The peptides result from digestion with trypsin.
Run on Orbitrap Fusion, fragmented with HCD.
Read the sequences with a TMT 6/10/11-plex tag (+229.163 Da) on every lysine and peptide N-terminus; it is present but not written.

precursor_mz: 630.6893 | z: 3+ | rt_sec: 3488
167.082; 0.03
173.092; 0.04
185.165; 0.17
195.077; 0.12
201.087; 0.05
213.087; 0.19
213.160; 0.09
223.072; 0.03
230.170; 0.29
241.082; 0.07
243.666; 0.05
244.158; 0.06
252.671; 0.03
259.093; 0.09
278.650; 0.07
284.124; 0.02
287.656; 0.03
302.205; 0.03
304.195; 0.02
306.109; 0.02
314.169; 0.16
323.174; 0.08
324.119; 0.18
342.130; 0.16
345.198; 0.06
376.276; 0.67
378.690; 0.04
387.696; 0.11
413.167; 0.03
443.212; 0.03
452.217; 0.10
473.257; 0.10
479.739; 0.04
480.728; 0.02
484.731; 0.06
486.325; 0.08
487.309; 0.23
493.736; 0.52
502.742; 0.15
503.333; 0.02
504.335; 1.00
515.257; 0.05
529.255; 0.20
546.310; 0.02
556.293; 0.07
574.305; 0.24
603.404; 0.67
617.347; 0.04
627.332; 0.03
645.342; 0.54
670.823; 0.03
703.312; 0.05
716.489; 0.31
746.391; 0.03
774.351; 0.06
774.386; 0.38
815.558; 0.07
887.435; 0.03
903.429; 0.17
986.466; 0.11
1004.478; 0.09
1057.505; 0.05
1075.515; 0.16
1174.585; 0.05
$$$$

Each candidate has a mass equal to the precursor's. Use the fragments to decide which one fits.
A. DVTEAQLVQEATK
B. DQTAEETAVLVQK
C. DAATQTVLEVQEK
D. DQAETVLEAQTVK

It is B, DQTAEETAVLVQK. Counting the matched b and y ions gives 2 for A, 16 for B, 2 for C and 4 for D.

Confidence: 99%
Peaks accounted for: int(TA) at 173.092 | int(VL-CO) at 185.165 | int(AE) at 201.087 | int(VL) at 213.160 | tag ion at 230.170 | int(EE-H2O) at 241.082 | y2-NH3 2+ at 244.158 | y2 2+ at 252.671 | int(EE) at 259.093 | y3 2+ at 302.205 | b1 at 345.198 | y1 at 376.276 | b2 at 473.257 | y2-H2O at 486.325 | y2-NH3 at 487.309 | y2 at 504.335 | a3 at 546.310 | b3-H2O at 556.293 | b3 at 574.305 | y3 at 603.404 | a4 at 617.347 | b4-H2O at 627.332 | b4 at 645.342 | y4 at 716.489 | a5 at 746.391 | b5 at 774.386 | y5 at 815.558 | b6 at 903.429 | b7-H2O at 986.466 | b7 at 1004.478 | b8-H2O at 1057.505 | b8 at 1075.515 | b9 at 1174.585